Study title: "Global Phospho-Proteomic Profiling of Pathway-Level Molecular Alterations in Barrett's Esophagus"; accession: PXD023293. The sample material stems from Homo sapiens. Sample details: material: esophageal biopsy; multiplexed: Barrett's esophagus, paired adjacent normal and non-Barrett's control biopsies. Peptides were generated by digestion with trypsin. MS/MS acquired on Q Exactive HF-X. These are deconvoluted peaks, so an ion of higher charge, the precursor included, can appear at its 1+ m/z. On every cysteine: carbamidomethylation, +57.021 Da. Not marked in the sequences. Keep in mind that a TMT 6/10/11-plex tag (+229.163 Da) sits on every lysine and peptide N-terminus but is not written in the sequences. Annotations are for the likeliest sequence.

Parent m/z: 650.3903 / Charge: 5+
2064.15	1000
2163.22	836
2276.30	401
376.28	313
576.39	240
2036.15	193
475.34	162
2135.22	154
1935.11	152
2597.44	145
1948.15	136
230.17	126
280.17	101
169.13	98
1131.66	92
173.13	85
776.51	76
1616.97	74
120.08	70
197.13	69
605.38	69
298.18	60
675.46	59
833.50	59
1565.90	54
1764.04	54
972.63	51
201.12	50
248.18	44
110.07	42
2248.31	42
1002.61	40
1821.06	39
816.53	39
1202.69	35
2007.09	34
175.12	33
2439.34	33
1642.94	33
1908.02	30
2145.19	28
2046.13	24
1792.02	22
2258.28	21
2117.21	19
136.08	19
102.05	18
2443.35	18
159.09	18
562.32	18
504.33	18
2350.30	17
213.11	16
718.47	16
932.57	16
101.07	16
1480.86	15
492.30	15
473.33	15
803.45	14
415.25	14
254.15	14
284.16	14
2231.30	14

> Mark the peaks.
102.05 imm E
120.08 imm F
159.09 imm W
169.13 PV-28 internal
173.13 VT-28 internal
197.13 PV internal
201.12 VT internal
230.17 whole tag
280.17 PVT-18 internal
298.18 PVT internal
376.28 y1
475.34 y2
576.39 y3
675.46 y4
776.51 y5
816.53 b4
972.63 y7
1002.61 b5
1131.66 b6
1202.69 b7
1616.97 b9
1764.04 b10
1821.06 b11
1935.11 b12
2036.15 a13
2046.13 b13-18
2064.15 b13
2135.22 a14
2145.19 b14-18
2163.22 b14
2248.31 a15
2258.28 b15-18
2276.30 b15

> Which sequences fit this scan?
SKAAWEAGKFGNEVIPVTVTVK (prob. 0.99)